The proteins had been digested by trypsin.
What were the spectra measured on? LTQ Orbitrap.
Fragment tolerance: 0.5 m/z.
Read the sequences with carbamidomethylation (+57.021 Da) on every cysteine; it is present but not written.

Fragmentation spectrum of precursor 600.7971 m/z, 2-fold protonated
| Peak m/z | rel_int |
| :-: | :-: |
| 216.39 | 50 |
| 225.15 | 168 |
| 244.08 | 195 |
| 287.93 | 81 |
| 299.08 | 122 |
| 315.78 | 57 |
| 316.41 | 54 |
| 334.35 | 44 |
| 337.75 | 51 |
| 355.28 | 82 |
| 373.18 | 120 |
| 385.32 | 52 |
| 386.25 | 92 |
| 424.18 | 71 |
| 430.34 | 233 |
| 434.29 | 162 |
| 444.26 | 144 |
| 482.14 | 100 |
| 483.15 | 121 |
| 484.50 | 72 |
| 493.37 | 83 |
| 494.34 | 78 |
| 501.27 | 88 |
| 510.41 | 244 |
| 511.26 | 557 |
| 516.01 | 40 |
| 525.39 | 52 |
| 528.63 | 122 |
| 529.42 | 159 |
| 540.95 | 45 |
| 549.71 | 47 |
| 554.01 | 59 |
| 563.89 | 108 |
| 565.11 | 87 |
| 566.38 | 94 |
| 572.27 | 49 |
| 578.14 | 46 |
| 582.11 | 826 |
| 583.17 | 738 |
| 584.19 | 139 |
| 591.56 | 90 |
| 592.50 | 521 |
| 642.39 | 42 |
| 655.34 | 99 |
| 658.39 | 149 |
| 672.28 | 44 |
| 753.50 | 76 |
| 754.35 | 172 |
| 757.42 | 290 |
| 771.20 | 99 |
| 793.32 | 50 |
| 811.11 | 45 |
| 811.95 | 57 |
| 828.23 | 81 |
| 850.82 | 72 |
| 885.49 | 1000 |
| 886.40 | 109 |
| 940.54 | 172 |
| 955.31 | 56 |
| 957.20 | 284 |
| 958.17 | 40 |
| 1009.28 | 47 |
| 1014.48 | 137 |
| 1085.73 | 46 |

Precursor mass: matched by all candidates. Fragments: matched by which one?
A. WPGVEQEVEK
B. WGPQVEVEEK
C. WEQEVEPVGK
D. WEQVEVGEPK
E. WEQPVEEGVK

Option D: WEQVEVGEPK. Matched b and y ion counts: 3 for A, 4 for B, 7 for C, 14 for D and 7 for E.

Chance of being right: 0.99
Fragment annotation: y2 (244.08) | y3 (373.18) | y4 (430.34) | y5 (529.42) | y6 (658.39) | y7 (757.42) | y8 (885.49) | y9 (1014.48) | b3 (444.26) | b5 (672.28) | b6 (771.20) | b7 (828.23) | y3-H2O (355.28) | b4-H2O (525.39) | b5-NH3 (655.34) | b6-H2O (753.50) | b6-NH3 (754.35) | b8-NH3 (940.54) | y8 isotope (886.40)